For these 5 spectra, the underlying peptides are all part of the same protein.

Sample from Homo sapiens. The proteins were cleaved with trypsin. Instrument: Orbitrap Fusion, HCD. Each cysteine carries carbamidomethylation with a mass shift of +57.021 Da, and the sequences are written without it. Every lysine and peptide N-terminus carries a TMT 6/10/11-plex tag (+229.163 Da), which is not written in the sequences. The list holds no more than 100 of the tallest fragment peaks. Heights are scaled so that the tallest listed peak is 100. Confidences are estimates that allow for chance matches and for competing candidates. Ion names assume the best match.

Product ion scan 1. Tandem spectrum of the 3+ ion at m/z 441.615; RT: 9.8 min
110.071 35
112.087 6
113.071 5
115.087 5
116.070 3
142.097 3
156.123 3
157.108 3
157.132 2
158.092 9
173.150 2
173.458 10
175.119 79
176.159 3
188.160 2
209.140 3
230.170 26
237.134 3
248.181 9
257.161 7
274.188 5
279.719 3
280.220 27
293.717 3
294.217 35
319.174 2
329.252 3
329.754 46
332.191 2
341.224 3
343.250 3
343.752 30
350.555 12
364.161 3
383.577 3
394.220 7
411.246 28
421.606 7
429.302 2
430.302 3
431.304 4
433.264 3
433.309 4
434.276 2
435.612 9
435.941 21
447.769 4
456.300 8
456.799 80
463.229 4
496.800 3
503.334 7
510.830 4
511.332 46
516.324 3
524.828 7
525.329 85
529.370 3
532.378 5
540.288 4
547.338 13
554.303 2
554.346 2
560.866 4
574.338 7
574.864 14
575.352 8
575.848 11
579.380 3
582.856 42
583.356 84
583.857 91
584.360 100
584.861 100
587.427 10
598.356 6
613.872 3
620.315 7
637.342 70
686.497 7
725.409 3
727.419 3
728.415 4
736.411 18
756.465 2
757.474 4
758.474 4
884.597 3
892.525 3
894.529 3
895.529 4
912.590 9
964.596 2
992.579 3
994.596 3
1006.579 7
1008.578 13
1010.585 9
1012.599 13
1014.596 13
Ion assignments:
m/z 110.071: H immonium
m/z 112.087: R-NH3 immonium
m/z 157.108: y1-H2O
m/z 158.092: y1-NH3
m/z 175.119: y1
m/z 230.170: cleaved tag
m/z 257.161: y2-NH3
m/z 274.188: y2
m/z 294.217: b1²⁺
m/z 319.174: y5²⁺
m/z 343.752: b2²⁺
m/z 364.161: internal PEH
m/z 394.220: y3-NH3
m/z 411.246: y3
m/z 435.612: prec-H2O³⁺
m/z 435.941: prec-NH3³⁺
m/z 456.799: b4²⁺
m/z 463.229: internal VPEH
m/z 516.324: b5-H2O²⁺
m/z 525.329: b5²⁺
m/z 540.288: y4
m/z 574.864: b6²⁺
m/z 587.427: b1
m/z 620.315: y5-NH3
m/z 637.342: y5
m/z 686.497: b2
m/z 736.411: y6
m/z 884.597: a4
m/z 912.590: b4
Possible identities:
1. KVPEHVR, 0.99

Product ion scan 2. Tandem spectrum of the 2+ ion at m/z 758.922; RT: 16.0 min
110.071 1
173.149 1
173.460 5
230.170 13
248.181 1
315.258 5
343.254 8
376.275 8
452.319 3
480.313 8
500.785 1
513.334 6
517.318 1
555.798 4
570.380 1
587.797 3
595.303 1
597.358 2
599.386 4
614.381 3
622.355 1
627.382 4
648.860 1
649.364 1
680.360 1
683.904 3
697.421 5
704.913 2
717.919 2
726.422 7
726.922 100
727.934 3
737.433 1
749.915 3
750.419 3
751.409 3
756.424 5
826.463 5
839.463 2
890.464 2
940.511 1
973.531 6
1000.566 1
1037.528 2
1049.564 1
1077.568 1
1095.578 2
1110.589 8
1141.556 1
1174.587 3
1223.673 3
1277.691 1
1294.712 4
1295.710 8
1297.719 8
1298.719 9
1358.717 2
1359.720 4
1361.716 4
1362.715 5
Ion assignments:
m/z 110.071: H immonium
m/z 230.170: cleaved tag
m/z 315.258: a1
m/z 343.254: b1
m/z 376.275: y1
m/z 452.319: a2
m/z 480.313: b2
m/z 513.334: y2
m/z 555.798: y7-CH4SO²⁺
m/z 587.797: y7²⁺
m/z 597.358: y3-NH3
m/z 599.386: a3
m/z 614.381: y3
m/z 627.382: b3
m/z 697.421: y4-CH4SO
m/z 726.922: prec-CH4SO²⁺
m/z 749.915: prec-H2O²⁺
m/z 750.419: prec-H2O²⁺+i
m/z 756.424: b4
m/z 826.463: y5-CH4SO
m/z 839.463: b5-CH4SO
m/z 890.464: y5
m/z 940.511: b6-CH4SO
m/z 973.531: y6-CH4SO
m/z 1037.528: y6
m/z 1077.568: b7-CH4SO
m/z 1110.589: y7-CH4SO
m/z 1141.556: b7
m/z 1174.587: y7
Possible identities:
1. LHFEM[Oxidation]THK, 0.99

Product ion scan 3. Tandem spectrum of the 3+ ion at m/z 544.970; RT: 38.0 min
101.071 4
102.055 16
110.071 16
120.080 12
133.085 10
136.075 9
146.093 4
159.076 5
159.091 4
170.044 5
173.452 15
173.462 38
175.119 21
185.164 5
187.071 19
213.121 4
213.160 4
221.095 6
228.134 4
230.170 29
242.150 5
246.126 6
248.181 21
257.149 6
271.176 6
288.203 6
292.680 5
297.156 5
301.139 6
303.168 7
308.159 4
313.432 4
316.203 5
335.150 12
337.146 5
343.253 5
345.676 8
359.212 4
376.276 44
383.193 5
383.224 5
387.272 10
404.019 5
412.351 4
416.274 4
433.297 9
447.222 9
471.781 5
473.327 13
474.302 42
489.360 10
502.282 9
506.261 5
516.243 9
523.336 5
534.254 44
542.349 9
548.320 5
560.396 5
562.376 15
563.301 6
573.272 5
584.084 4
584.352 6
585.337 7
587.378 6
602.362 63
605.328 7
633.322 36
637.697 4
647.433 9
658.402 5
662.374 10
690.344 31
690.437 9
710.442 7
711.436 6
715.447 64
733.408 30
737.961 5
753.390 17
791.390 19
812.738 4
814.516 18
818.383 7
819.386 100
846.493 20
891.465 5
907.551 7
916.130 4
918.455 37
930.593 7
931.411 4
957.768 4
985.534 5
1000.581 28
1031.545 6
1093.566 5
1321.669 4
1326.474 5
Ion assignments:
m/z 101.071: Q immonium
m/z 102.055: E immonium
m/z 159.076: internal GE-CO
m/z 175.119: y1
m/z 185.164: internal VL-CO
m/z 187.071: internal GE
m/z 213.160: internal VL
m/z 230.170: cleaved tag
m/z 242.150: internal LQ
m/z 271.176: y2-NH3
m/z 288.203: y2
m/z 292.680: y5-H2O²⁺
m/z 387.272: y3
m/z 447.222: b2
m/z 474.302: y4
m/z 506.261: a3
m/z 516.243: b3-H2O
m/z 534.254: b3
m/z 584.352: y5-H2O
m/z 585.337: y5-NH3
m/z 602.362: y5
m/z 605.328: a4
m/z 633.322: b4
m/z 690.344: b5
m/z 715.447: y6
m/z 791.390: a6
m/z 814.516: y7
m/z 819.386: b6
m/z 918.455: b7
m/z 1000.581: y9
m/z 1031.545: b8
Possible identities:
1. GCSVGEVLQSVLR, 0.99

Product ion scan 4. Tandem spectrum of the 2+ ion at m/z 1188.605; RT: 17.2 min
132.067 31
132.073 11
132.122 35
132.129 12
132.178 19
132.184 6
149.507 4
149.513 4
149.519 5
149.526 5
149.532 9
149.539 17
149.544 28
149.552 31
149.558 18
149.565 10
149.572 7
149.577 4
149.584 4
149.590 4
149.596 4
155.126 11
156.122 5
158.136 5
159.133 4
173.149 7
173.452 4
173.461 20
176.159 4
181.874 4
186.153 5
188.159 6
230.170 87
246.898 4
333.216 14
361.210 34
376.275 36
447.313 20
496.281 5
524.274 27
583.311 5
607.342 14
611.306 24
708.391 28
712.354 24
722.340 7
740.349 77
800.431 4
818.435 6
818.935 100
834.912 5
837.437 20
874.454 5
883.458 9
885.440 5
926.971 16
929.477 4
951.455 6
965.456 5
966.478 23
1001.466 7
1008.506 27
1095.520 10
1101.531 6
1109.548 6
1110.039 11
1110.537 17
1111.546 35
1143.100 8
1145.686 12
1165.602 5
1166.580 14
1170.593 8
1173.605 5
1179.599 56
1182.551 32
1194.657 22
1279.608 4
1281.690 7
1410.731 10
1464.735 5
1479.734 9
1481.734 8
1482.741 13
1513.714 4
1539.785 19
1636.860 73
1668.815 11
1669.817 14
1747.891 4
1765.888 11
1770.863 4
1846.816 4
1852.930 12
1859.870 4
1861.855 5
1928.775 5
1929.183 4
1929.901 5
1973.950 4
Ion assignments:
m/z 230.170: cleaved tag
m/z 333.216: a1
m/z 361.210: b1
m/z 376.275: y1
m/z 447.313: y2
m/z 496.281: a2
m/z 524.274: b2
m/z 583.311: a3
m/z 607.342: y3
m/z 611.306: b3
m/z 708.391: y4
m/z 712.354: a4
m/z 722.340: b4-H2O
m/z 740.349: b4
m/z 800.431: internal PKSEE
m/z 818.935: y10²⁺
m/z 834.912: b10²⁺
m/z 837.437: y5
m/z 874.454: y11-H2O²⁺
m/z 883.458: y11²⁺
m/z 885.440: b11²⁺
m/z 926.971: y12²⁺
m/z 929.477: internal PKSEEE
m/z 965.456: b12²⁺
m/z 966.478: y6
m/z 1008.506: y13²⁺
m/z 1095.520: y7
m/z 1179.599: prec-H2O²⁺
m/z 1182.551: y8
m/z 1194.657: b6
m/z 1281.690: b7
m/z 1410.731: b8
m/z 1539.785: b9
m/z 1636.860: y10
m/z 1668.815: b10
m/z 1669.817: b10+i
m/z 1747.891: y11-H2O
m/z 1765.888: y11
m/z 1852.930: y12
m/z 1929.901: b12
Possible identities:
1. MYSEPKSEEETCAK, 0.99

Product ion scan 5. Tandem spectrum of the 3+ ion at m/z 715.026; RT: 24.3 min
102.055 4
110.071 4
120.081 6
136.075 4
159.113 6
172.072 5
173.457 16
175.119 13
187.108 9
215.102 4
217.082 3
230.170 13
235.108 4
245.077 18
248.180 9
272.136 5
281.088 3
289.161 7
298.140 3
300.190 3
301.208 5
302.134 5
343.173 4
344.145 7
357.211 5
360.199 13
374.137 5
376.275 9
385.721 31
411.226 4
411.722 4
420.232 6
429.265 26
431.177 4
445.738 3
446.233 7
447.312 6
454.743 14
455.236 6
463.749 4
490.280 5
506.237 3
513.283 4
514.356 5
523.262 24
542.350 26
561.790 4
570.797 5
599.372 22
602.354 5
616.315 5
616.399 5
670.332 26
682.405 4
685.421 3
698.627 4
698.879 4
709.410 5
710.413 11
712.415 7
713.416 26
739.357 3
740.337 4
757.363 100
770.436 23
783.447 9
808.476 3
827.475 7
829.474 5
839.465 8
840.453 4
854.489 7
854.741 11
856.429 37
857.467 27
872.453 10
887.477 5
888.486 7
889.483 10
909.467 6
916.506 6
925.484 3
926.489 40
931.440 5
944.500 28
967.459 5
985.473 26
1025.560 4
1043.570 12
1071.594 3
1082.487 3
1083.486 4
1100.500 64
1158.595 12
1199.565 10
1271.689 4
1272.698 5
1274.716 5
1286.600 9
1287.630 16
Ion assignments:
m/z 102.055: E immonium
m/z 120.081: F immonium
m/z 136.075: Y immonium
m/z 159.113: internal SV-CO
m/z 172.072: internal GN
m/z 175.119: y1
m/z 187.108: internal SV
m/z 215.102: internal VD
m/z 217.082: internal DE-CO
m/z 230.170: cleaved tag
m/z 235.108: internal SF
m/z 245.077: internal DE
m/z 272.136: y2-NH3
m/z 289.161: y2
m/z 301.208: b1
m/z 302.134: internal SVD
m/z 343.173: y3-NH3
m/z 344.145: internal VDE
m/z 360.199: y3
m/z 429.265: b2
m/z 431.177: internal SVDE
m/z 506.237: y4-NH3
m/z 514.356: a3
m/z 523.262: y4
m/z 542.350: b3
m/z 599.372: b4
m/z 670.332: y5
m/z 685.421: a5
m/z 713.416: b5
m/z 739.357: y6-H2O
m/z 740.337: y6-NH3
m/z 757.363: y6
m/z 770.436: b6
m/z 829.474: a7
m/z 839.465: b7-H2O
m/z 856.429: y7
m/z 857.467: b7
m/z 916.506: a8
m/z 926.489: b8-H2O
m/z 944.500: b8
m/z 967.459: y8-H2O
m/z 985.473: y8
m/z 1025.560: b9-H2O
m/z 1043.570: b9
m/z 1082.487: y9-H2O
m/z 1083.486: y9-H2O+i
m/z 1100.500: y9
m/z 1158.595: b10
m/z 1199.565: y10
m/z 1286.600: y11
m/z 1287.630: b11
Possible identities:
1. AQLGNGSSVDEVSFYANR, 0.99

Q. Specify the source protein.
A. A-kinase anchor protein 3 (AKAP3, O75969).

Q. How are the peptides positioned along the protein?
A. LHFEMTHK (97-104), AQLGNGSSVDEVSFYANR (113-130), KVPEHVR (389-395), MYSEPKSEEETCAK (434-447), GCSVGEVLQSVLR (814-826).

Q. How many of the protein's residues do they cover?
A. 7% (60 of 853 residues).